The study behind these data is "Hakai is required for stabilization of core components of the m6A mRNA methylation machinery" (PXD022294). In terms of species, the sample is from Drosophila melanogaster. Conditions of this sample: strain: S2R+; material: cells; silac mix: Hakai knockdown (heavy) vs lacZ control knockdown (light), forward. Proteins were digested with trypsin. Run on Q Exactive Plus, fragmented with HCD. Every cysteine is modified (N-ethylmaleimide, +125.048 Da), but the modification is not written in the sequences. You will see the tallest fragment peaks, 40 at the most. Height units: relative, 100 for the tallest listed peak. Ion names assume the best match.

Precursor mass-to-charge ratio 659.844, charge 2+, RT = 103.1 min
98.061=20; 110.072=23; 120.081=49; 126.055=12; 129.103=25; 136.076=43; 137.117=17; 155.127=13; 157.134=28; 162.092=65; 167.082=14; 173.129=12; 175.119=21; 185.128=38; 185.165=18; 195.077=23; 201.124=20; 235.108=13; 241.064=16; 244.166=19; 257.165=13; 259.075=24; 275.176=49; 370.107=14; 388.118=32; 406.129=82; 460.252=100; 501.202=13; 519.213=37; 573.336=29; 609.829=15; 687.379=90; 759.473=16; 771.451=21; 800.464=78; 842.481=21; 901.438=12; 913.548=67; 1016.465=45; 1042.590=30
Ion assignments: y1 175.119, y4 460.252, y5 573.336, y6 687.379, y7 800.464, y8 913.548, y9 1042.590, b3 406.129, b4 519.213, b2-H2O 259.075, b3-H2O 388.118, b4-H2O 501.202
Hits:
#1 (+42.01)-M(+15.99)SELLNLPTSR | 0.85
PTMs: acetylation on the N-terminus and oxidation on M1; Matched intensity: 47%; Bond coverage: 7 of 10; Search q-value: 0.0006; Source protein: GH11341p (Rpn5, Q9V3Z4); Protein positions: 419-429; Precursor neutral mass: 1317.673 Da